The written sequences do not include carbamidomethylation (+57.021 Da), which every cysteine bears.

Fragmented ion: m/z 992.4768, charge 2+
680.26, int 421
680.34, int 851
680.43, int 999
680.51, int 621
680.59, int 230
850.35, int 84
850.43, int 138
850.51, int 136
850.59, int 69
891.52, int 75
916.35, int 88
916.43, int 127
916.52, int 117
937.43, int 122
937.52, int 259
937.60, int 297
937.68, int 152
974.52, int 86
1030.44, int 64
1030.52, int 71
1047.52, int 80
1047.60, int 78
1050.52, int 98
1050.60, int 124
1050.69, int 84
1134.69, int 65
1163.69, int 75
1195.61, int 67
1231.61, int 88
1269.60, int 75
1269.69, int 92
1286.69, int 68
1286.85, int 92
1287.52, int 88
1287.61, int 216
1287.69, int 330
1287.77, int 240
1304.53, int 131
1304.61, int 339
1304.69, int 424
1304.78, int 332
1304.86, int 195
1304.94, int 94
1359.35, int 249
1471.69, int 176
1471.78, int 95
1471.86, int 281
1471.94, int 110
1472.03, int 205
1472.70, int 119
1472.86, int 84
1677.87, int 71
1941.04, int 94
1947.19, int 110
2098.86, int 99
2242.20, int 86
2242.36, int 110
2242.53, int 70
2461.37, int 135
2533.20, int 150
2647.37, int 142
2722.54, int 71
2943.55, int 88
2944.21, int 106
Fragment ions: 680.43 -> y_5; 850.43 -> y_7 +GI; 937.60 -> y_8 +S; 1050.60 -> y_9 +L; 1047.52 -> b_9; 1134.69 -> b_10 +S; 1304.69 -> b_12 +GI; 1677.87 -> b_15 +PYI; 916.43 -> b_8-H2O; 1030.52 -> b_9-NH3; 1286.85 -> b_12-H2O; 1287.69 -> b_12-NH3
Peptide: ENFDSNNLLSGIPYICK [0.90]
Modified residues: only the fixed ones | Formula: C87H134N22O29S | Calculated monoisotopic mass: 1982.9408 Da | Precursor mass error: -0.9 ppm | Bonds covered: 5 of 16 | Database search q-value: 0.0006 | Protein match: Amidase family protein (TS59_0837, A0AAE2EI44) | Location: 60-76 | Precursor neutral mass: 1982.939 Da | Cleavage: one end was not made by the enzyme | Residues the ladder does not order: E1-L8, G11-I12, P13-I15, C16-K17

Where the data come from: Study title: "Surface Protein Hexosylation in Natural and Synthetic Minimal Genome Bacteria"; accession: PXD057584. The study's record names Mycoplasmoides genitalium G37 and Mycoplasma mycoides subsp. capri str. GM12. The sample: strain: JCVI-Syn3A; material: membrane-enriched cell fraction; genotype: synthetic minimal genome; medium: SP4 medium with 3 mg/mL maltose; time: stationary phase; extract: trypsin/Lys-C digest, C18 cleanup. Protein digestion was performed with trypsin. The experiment used LTQ Orbitrap Velos Pro as its mass spectrometer. Low-resolution MS/MS; allow 0.5 m/z on fragment masses.